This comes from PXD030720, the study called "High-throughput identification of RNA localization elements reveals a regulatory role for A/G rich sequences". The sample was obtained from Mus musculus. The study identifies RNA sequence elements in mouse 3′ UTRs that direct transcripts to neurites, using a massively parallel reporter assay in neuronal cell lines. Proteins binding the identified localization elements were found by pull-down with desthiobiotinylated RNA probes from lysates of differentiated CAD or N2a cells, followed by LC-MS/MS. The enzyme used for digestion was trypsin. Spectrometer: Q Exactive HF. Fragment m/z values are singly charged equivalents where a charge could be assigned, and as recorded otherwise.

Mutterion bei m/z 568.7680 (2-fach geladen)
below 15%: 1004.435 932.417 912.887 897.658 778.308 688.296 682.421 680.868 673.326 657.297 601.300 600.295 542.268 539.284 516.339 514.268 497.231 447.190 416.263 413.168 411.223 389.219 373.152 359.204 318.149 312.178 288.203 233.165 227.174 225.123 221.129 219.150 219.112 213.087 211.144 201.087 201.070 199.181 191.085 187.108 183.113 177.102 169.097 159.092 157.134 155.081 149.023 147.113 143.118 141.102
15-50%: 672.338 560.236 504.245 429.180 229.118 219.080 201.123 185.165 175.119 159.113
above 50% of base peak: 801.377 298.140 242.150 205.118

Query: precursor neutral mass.
1135.521 Da. Working: subtract the proton mass 1.00728 from the m/z, then multiply by 2.

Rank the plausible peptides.
IQFDPAEMSV
How sure: 99%

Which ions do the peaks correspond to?
187.11 y_2-H2O, 205.12 y_2, 225.12 b_2-NH3, 242.15 b_2, 298.14 int. PAE, 318.15 y_3-H2O, 389.22 b_3, 413.17 int. DPAE, 429.18 int. PAEM, 447.19 y_4-H2O, 504.25 b_4, 601.30 b_5, 672.34 b_6, 801.38 b_7, 932.42 b_8

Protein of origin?
Antiviral innate immune response receptor RIG-I (Rigi, Q6Q899), residues 917 to 926.

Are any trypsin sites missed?
The peptide contains none.

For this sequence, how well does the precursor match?
The m/z calculates to 568.7683, so the error is -0.5 ppm.